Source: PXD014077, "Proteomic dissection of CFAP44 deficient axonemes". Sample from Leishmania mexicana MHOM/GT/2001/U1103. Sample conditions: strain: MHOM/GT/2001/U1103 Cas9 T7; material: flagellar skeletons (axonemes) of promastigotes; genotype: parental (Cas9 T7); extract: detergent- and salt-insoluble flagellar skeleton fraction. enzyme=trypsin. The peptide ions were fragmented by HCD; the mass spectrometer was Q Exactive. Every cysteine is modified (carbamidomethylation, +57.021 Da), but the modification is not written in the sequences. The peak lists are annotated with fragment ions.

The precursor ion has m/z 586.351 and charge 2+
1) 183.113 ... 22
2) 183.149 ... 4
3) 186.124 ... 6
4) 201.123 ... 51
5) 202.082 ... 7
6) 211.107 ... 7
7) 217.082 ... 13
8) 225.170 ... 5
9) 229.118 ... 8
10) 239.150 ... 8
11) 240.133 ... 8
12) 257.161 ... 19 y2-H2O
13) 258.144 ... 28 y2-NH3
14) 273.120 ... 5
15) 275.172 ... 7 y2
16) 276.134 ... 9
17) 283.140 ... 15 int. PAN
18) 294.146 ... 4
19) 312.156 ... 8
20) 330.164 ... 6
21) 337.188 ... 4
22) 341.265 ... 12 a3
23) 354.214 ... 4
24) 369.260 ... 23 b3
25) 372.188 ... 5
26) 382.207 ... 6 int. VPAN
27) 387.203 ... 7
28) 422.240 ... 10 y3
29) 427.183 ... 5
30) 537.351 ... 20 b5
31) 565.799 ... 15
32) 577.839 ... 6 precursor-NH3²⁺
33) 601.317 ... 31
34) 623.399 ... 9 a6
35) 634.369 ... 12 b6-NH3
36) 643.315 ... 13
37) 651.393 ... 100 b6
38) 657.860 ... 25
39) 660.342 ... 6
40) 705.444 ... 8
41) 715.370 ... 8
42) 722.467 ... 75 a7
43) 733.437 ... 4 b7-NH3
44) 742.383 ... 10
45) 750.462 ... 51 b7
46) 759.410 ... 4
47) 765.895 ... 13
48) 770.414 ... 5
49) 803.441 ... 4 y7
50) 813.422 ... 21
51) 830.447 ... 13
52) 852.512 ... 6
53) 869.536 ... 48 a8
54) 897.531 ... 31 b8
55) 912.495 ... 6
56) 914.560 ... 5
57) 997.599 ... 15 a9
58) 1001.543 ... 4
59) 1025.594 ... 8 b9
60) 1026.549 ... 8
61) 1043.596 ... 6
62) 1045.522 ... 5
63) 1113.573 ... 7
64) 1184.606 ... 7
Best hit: RLVPANVFQK, very strong
Modified residues: none | Chemical formula: C54H90N16O13 | Bonds covered: 6 of 9 | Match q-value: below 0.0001 | Organism: Leishmania mexicana | Precursor neutral mass: 1170.687 Da | Residues the ladder does not order: R1-V3, P4-A5